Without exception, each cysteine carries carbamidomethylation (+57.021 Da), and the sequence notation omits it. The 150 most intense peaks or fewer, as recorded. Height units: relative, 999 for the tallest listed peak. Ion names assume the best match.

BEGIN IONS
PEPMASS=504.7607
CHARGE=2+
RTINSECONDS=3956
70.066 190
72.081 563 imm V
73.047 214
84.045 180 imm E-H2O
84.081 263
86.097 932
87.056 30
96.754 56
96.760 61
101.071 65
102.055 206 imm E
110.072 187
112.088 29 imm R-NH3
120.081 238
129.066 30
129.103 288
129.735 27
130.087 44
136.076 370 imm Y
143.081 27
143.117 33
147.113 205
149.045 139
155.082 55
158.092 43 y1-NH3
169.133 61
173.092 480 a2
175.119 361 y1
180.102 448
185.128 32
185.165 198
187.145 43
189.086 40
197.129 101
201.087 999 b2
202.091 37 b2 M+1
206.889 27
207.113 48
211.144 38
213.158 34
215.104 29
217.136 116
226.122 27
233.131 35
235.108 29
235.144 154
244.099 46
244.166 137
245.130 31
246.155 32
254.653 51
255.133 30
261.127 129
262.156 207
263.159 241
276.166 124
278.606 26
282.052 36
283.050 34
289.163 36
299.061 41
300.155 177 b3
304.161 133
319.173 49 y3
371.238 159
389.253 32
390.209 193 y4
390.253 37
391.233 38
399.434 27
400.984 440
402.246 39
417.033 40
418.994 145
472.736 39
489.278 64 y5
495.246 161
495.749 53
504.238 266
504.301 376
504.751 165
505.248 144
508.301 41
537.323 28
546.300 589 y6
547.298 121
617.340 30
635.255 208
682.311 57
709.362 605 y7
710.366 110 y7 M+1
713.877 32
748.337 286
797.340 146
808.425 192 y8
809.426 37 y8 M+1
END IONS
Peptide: AEVYGVAGSR
Estimated confidence: 99%
PTMs: none; Molecular formula: C43H69N13O15; Error: +3.2 ppm; Precursor neutral mass: 1007.507 Da; Order not fixed by the main ion series: A1-E2, G8-S9

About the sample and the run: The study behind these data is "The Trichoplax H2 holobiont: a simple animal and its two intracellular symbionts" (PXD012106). Organism: Trichoplax sp. H2. The sample: material: whole animals. Cleaved with trypsin. Instrument: Q Exactive (fragmentation by HCD).